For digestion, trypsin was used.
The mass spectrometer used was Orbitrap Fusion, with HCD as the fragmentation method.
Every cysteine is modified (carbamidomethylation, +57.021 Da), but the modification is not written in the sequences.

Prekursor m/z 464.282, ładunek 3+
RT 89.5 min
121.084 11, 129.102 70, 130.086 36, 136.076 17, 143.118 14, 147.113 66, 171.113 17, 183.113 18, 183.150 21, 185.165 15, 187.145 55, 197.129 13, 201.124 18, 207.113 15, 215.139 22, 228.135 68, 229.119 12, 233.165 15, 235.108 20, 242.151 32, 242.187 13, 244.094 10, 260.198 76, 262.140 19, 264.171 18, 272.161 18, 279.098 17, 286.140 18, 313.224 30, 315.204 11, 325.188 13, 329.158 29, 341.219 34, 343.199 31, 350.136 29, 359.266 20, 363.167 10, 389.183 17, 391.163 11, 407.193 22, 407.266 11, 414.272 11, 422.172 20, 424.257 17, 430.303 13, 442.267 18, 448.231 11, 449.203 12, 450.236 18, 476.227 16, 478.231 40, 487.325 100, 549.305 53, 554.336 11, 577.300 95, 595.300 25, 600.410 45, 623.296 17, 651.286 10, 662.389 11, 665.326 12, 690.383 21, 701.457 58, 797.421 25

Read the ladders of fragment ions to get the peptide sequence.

The neutral mass calculated from the precursor m/z 464.282 and charge 3+ is 1389.824 Da.

Here is the y series, read from the C-terminus and starting from water plus a proton (19.018):
y1 147.113: +128.095 = K
y2 260.198: +113.085 = L/I
y3 359.266: +99.068 = V
y4 430.303: +71.037 = A
y5 487.325: +57.022 = G
y6 600.410: +113.085 = L/I
y7 701.457: +101.047 = T
The whole peptide (MH+) lies 689.37 above the last y ion, matching unidentified residues

Beginning at a proton (1.007), read the b ions from the N-terminus:
b 407.193: +406.186 = unidentified residues
b 478.231: +71.038 = A
b 577.300: +99.069 = V
b 690.383: +113.083 = L/I

What the steps support is <gap 406.186>AVLTLGAVLK; they leave the rest open. Mass does not tell L from I, so L stands for either.

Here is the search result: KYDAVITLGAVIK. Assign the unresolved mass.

406.186 = KYD (calculated 406.185)
Calculated mass 1389.823 Da; observed 1389.824 Da.

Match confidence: 99%
Interpreted peaks: y1-H2O = 129.102 | y1-NH3 = 130.086 | immonium Y = 136.076 | y1 = 147.113 | int. GAV = 228.135 | int. LGA = 242.151 | y2-H2O = 242.187 | y2 = 260.198 | a2 = 264.171 | int. TLG = 272.161 | int. DAV = 286.140 | int. LGAV = 341.219 | int. TLGA = 343.199 | int. YDA = 350.136 | y3 = 359.266 | b3-H2O = 389.183 | b3 = 407.193 | y4 = 430.303 | int. YDAV = 449.203 | a4 = 450.236 | b4 = 478.231 | y5 = 487.325 | a5 = 549.305 | b5 = 577.300 | y6 = 600.410 | a6 = 662.389 | b6 = 690.383 | y7 = 701.457